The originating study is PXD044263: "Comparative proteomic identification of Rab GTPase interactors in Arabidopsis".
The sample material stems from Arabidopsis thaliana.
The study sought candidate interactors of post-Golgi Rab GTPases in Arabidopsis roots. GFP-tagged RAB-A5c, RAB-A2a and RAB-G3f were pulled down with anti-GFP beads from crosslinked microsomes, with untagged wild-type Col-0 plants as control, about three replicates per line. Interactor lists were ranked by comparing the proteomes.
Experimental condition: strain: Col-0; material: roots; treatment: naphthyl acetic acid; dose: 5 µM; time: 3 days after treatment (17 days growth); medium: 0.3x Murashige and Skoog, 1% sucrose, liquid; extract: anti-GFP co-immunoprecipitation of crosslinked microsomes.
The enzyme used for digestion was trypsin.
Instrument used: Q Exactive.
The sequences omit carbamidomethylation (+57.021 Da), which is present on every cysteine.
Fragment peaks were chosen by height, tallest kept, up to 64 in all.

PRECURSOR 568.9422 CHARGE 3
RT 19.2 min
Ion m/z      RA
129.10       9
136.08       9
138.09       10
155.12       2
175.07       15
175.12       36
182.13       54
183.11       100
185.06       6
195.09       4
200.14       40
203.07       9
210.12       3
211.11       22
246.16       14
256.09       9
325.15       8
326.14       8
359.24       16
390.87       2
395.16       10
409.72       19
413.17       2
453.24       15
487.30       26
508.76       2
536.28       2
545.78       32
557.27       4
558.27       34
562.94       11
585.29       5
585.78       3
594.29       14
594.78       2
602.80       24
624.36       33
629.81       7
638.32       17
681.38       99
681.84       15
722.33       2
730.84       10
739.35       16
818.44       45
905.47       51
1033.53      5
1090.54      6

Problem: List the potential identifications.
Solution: QVDSANGQSHGHQLAR, probability 99%

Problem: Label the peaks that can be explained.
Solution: 175.07 -> int(DS-CO); 175.12 -> y1; 185.06 -> int(DS-H2O); 195.09 -> int(HG); 200.14 -> a2; 203.07 -> int(DS); 210.12 -> b2-H2O; 211.11 -> b2-NH3; 246.16 -> y2; 325.15 -> b3-H2O; 326.14 -> b3-NH3; 359.24 -> y3; 409.72 -> y7 2+; 413.17 -> b4-NH3; 453.24 -> y8 2+; 487.30 -> y4; 508.76 -> y9-NH3 2+; 545.78 -> y10 2+; 562.94 -> p-H2O 3+; 594.29 -> y11-NH3 2+; 602.80 -> y11 2+; 624.36 -> y5; 629.81 -> y12-NH3 2+; 638.32 -> y12 2+; 681.38 -> y6; 681.84 -> y13 2+; 730.84 -> y14-NH3 2+; 739.35 -> y14 2+; 818.44 -> y7; 905.47 -> y8; 1033.53 -> y9; 1090.54 -> y10

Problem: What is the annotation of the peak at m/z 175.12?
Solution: At m/z 175.12: y1, corresponding to the last residue (R), charge 1+.

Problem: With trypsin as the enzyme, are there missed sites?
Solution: None present.